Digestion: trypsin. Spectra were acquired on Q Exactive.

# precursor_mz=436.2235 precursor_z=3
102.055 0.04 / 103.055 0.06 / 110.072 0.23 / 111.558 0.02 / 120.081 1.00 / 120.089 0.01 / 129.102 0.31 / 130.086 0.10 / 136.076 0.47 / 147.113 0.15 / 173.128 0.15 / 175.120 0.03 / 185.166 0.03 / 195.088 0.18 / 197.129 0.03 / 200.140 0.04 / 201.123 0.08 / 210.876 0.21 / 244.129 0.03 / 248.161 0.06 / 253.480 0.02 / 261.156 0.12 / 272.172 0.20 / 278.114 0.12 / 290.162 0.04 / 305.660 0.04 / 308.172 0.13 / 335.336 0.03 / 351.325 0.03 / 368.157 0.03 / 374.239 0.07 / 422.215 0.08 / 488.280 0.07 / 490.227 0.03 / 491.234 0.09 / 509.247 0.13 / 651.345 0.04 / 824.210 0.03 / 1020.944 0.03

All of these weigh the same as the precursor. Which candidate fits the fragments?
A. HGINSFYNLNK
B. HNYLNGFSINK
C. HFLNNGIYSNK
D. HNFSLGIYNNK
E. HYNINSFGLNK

It is A, HGINSFYNLNK.

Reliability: very high
Peak labels:
  110.072 imm. H
  120.081 imm. F
  129.102 y1-18
  130.086 y1-17
  136.076 imm. Y
  147.113 y1
  195.088 b2
  244.129 y2-17
  261.156 y2
  278.114 YN internal
  290.162 b3-18
  308.172 b3
  374.239 y3
  422.215 b4
  488.280 y4
  491.234 b5-18
  509.247 b5
  651.345 y5